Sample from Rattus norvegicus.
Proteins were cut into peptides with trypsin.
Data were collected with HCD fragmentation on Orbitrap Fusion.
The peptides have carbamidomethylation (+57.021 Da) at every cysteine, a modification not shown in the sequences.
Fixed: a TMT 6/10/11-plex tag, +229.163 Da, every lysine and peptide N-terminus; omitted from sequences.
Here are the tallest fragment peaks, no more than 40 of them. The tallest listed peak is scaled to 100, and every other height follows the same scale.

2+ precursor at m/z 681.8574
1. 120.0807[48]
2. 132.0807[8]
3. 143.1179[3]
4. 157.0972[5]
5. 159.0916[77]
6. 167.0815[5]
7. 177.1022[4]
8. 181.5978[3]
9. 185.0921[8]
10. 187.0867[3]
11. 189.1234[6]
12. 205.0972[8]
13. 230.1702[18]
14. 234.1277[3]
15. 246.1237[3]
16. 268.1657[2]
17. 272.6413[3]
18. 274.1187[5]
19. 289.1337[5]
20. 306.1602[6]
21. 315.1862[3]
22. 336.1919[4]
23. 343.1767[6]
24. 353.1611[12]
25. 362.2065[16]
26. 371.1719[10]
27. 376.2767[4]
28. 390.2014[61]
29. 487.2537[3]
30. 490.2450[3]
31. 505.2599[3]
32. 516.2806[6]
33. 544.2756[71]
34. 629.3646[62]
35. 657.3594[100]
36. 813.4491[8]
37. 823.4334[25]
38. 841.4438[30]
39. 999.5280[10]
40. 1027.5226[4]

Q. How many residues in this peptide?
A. Residues: 10.

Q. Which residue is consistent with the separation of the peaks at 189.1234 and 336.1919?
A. The gap equals 147.0685 and corresponds to phenylalanine (F), which has a residue mass of 147.0684.

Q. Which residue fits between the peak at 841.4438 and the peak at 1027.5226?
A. The peaks are 186.0788 apart, matching tryptophan (W) with residue mass 186.0793.

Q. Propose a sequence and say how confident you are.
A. CPGIPSWFGL
Conf.: almost certain, 99%

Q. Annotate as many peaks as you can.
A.
189.1234 → y2
336.1919 → y3
390.2014 → b1
487.2537 → b2
544.2756 → b3
657.3594 → b4
841.4438 → b6
1027.5226 → b7
823.4334 → b6-H2O
362.2065 → a1
516.2806 → a3
629.3646 → a4
813.4491 → a6
999.5280 → a7
157.0972 → int(PS-CO)
167.0815 → int(PS-H2O)
177.1022 → int(FG-CO)
185.0921 → int(PS)
205.0972 → int(FG)
246.1237 → int(SW-CO)
268.1657 → int(PGI)
274.1187 → int(SW)
353.1611 → int(PSW-H2O)
371.1719 → int(PSW)
120.0807 → imm. F
159.0916 → imm. W
230.1702 → intact tag

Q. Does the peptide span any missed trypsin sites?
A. Zero missed sites.

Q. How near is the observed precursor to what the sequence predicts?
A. -0.2 ppm, based on a calculated m/z of 681.8575.

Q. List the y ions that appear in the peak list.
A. y2 and y3.

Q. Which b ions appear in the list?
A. b1, b2, b3, b4, b6 and b7.